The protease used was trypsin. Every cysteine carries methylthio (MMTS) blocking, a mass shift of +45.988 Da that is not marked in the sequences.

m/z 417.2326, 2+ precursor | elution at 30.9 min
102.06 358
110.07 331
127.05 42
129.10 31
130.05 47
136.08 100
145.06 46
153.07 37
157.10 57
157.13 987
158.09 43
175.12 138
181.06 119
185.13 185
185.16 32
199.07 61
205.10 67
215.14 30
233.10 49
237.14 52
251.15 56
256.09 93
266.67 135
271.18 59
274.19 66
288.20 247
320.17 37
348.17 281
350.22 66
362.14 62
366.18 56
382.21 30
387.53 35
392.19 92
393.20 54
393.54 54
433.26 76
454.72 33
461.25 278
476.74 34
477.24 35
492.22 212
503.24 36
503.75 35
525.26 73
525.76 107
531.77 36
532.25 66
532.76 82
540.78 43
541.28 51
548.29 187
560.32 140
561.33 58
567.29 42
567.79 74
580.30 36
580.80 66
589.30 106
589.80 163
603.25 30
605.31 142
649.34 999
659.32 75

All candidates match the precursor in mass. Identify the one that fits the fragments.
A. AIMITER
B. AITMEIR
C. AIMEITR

Choice B, AITMEIR. How many b and y ions does each candidate match? 3 for A, 5 for B and 3 for C.

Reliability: very likely, 95%
Peak assignments: 175.12 -> y1+, 288.20 -> y2+, 548.29 -> y4+, 649.34 -> y5+, 185.13 -> b2+, 158.09 -> y1-NH3+, 271.18 -> y2-NH3+, 157.13 -> a2+, 362.14 -> internal-TME, 102.06 -> immonium E